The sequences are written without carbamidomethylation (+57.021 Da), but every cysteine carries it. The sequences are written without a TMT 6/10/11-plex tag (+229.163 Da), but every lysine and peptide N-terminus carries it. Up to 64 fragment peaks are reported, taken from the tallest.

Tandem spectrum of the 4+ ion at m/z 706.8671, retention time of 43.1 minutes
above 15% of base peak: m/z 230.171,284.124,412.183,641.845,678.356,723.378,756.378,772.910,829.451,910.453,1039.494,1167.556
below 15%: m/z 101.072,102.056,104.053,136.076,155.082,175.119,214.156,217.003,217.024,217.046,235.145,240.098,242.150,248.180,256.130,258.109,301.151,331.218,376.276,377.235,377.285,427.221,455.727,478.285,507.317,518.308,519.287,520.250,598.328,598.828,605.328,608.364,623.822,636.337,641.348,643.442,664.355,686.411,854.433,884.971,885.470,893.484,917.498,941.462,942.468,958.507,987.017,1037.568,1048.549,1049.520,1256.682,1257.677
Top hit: TFYDPGEQIVYSCKPGYVSR
Confidence in the match: 99%
Mods: only the fixed ones
Elemental formula: C123[13C]8H196N28[15N]2O37S
Bond coverage: 14 of 19
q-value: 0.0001
Protein match: Beta-2-glycoprotein 1 (Apoh, A6HK92)
Taxon: Rattus norvegicus
Neutral mass: 2823.439 Da
What each peak is: b4+ at 756.38, y11++ at 772.91, y10++ at 723.38, y12++ at 829.45, whole tag at 230.17, b6+ at 910.45, int. PGE at 284.12, b7+ at 1039.49, y9++ at 641.85, y6+ at 678.36, int. PGEQ at 412.18, b8+ at 1167.56, y13++ at 893.48, b3+ at 641.35, immonium E at 102.06, immonium Q at 101.07, immonium Y at 136.08, int. PG at 155.08, y1+ at 175.12, b2+ at 478.29, y13-NH3++ isotope at 885.47, y8++ isotope at 598.83, y8++ at 598.33, y13-NH3++ at 884.97, int. QI-CO at 214.16, int. EQ-H2O at 240.10, y7++ at 518.31, int. EQ at 258.11, b1+ at 331.22, int. SCK at 605.33, int. QI at 242.15

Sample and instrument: Organism: Rattus norvegicus. Sample details: material: adenohypophysis; multiplexed conditions: negative control and GnRH (gonadorelin) treated. Peptides were generated by digestion with trypsin. Instrument = Q Exactive HF; fragmentation = HCD.